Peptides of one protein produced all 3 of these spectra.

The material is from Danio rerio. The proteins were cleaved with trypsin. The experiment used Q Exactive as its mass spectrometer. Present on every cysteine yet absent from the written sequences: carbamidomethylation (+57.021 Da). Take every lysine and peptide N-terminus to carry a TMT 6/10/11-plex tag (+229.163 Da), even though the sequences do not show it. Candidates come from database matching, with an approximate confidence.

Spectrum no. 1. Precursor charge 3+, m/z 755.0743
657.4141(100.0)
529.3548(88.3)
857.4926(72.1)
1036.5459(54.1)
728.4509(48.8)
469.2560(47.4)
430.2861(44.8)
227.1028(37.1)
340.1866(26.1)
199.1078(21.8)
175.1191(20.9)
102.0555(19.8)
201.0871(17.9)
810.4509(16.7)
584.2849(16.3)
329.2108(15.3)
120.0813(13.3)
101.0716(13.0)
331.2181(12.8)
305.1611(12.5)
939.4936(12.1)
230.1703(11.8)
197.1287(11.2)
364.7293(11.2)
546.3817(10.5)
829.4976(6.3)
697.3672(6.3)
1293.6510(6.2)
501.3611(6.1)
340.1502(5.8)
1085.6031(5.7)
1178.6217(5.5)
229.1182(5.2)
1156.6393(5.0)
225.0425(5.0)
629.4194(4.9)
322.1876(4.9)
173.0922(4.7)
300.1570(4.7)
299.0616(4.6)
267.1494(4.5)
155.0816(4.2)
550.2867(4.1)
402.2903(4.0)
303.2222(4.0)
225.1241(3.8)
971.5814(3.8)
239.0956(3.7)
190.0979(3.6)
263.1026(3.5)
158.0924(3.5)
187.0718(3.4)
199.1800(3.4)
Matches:
1) TVVQAEIDAAPELIDFFR (very high, 99%)
Peak assignments: 101.0716 imm. Q | 102.0555 imm. E | 120.0813 imm. F | 158.0924 y1-NH3 | 173.0922 internal-AE-CO | 175.1191 y1 | 187.0718 internal-DA | 199.1078 internal-PE-CO | 201.0871 internal-AE | 227.1028 internal-PE | 229.1182 internal-ID | 230.1703 cleaved tag | 263.1026 internal-DF | 300.1570 internal-IDA | 303.2222 a1 | 305.1611 y2-NH3 | 322.1876 y2 | 331.2181 b1 | 340.1866 internal-PEL | 402.2903 a2 | 430.2861 b2 | 469.2560 y3 | 501.3611 a3 | 529.3548 b3 | 584.2849 y4 | 629.4194 a4 | 657.4141 b4 | 697.3672 y5 | 728.4509 b5 | 810.4509 y6 | 829.4976 a6 | 857.4926 b6 | 939.4936 y7 | 1036.5459 y8 | 1085.6031 b8 | 1156.6393 b9 | 1178.6217 y10 | 1293.6510 y11

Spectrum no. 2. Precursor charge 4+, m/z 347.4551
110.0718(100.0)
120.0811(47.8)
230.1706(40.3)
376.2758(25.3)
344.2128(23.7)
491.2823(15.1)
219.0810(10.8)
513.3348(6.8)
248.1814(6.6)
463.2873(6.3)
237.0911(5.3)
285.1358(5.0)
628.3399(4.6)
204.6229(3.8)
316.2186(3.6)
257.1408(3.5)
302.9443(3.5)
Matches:
1) NFHFVHK (very high, 99%)
Peak assignments: 110.0718 imm. H | 120.0811 imm. F | 230.1706 cleaved tag | 257.1408 internal-FH-CO | 285.1358 internal-FH | 316.2186 a1 | 344.2128 b1 | 376.2758 y1 | 463.2873 a2 | 491.2823 b2 | 513.3348 y2 | 628.3399 b3

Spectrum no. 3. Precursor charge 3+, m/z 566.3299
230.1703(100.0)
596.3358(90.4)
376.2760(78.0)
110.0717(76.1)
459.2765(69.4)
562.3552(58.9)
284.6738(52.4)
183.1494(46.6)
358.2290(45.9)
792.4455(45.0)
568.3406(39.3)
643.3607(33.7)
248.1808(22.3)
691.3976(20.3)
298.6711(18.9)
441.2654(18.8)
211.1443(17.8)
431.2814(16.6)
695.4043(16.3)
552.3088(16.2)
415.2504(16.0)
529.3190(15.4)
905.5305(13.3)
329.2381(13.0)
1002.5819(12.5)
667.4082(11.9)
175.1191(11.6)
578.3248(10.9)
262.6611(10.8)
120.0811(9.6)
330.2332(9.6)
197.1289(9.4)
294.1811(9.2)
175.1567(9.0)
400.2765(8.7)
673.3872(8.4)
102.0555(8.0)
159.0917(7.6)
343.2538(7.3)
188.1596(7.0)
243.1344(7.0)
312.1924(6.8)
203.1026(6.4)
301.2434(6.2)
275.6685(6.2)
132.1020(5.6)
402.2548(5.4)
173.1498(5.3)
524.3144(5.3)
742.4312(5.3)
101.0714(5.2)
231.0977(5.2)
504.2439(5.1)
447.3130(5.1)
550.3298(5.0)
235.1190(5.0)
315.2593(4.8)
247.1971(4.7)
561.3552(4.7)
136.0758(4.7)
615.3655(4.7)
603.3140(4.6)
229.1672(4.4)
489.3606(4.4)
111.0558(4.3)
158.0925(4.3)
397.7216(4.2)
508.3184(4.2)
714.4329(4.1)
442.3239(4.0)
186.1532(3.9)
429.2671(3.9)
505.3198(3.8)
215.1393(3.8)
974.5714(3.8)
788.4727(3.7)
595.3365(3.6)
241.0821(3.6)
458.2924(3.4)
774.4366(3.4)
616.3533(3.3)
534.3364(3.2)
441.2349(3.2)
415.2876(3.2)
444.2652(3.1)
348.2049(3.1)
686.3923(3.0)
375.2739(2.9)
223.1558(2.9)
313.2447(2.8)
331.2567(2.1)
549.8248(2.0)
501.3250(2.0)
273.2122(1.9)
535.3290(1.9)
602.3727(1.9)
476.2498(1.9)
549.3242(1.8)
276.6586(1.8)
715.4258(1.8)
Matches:
1) QTHVPLTEWK (very high, 99%)
Peak assignments: 101.0714 imm. Q | 102.0555 imm. E | 110.0717 imm. H | 159.0917 imm. W | 183.1494 internal-PL-CO | 197.1289 internal-VP | 203.1026 internal-TE-CO | 211.1443 internal-PL | 215.1393 internal-LT | 230.1703 cleaved tag | 231.0977 internal-TE | 294.1811 internal-PLT-H2O | 298.6711 b3 2+ | 312.1924 internal-PLT | 330.2332 a1 | 348.2049 b4 2+ | 358.2290 b1 | 376.2760 y1 | 431.2814 a2 | 441.2349 internal-PLTE | 441.2654 b2-H2O | 444.2652 b6-H2O 2+ | 459.2765 b2 | 562.3552 y2 | 568.3406 a3 | 578.3248 b3-H2O | 596.3358 b3 | 667.4082 a4 | 673.3872 y3-H2O | 691.3976 y3 | 695.4043 b4 | 774.4366 y4-H2O | 1002.5819 y6

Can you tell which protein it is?
Delta-1-pyrroline-5-carboxylate dehydrogenase, mitochondrial (aldh4a1, Q7SY23).

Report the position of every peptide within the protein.
TVVQAEIDAAPELIDFFR (147-164), NFHFVHK (312-318), QTHVPLTEWK (542-551).

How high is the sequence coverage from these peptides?
Residue count: 35 covered of 556 total (6%).